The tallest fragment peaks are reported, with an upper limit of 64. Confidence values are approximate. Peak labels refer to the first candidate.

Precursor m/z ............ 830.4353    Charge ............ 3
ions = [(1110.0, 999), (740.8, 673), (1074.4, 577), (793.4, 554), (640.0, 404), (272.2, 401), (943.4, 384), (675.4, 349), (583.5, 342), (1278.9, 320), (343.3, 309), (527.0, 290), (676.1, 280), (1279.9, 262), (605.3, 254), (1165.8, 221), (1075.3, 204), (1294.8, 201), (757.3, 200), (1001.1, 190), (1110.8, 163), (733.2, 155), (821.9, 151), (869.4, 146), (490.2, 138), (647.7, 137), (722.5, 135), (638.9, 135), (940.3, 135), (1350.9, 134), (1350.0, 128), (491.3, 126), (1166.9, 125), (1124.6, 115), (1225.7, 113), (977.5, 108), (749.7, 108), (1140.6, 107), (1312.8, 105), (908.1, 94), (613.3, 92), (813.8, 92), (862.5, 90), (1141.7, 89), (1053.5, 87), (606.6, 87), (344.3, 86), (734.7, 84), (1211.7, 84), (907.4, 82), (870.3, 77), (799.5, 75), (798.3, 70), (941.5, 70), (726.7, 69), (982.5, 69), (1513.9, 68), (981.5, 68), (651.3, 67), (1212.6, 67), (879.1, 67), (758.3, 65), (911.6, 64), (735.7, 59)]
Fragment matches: b19^2 (1110.0); b18^2 or y20^2 (1074.4); b10^2 (640.0); y2 (272.2); b16^2 (943.4); b11^2 (675.4); b9^2 (583.5); b10 (1278.9); y3 or b1 (343.3); b10 13C (1279.9); y5 (605.3); b9 (1165.8); b12^2 (757.3); y7 (733.2); y4 (490.2); b5-H2O (722.5); b11 13C (1350.9); b11 (1350.0); b9 13C (1166.9); y9 (977.5); y10 (1140.6); y8 (862.5); y10 13C (1141.7); y11^2 (606.6); y11 (1211.7); b15^2 (907.4); b7 (981.5); y11 13C (1212.6); b14^2 (879.1)
Leading candidate: [TMT6plex]-IDPQGQIALLAYDQ[Deamidated]GADFAPR
Confidence: very high
Modifications: a TMT 6/10/11-plex tag on the N-terminus and deamidation on Q14 | Molecular formula: C109[13C]4H174N27[15N]O35 | Calculated monoisotopic mass: 2488.2801 Da | Error: +1.6 ppm | Intensity explained: 57% | Bond coverage: 11 of 20 | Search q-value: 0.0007 | Protein: Uncharacterized protein (PAPYR_6508, A0ABQ8UHC5) | Protein positions: 166-186 | Taxon: Paratrimastix pyriformis | Order taken from the database: I1-I7, A8-L9, F18-A19, P20-R21

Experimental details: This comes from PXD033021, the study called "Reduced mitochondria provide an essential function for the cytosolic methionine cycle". The sample material stems from Paratrimastix pyriformis. The sample: material: cells; tmt channels: differential centrifugation subcellular fractions (LOPIT). Protease used: trypsin. Mass spectrometer: Orbitrap Fusion. Fragmentation method: CID. Expect fragment mass errors of up to 0.5 m/z.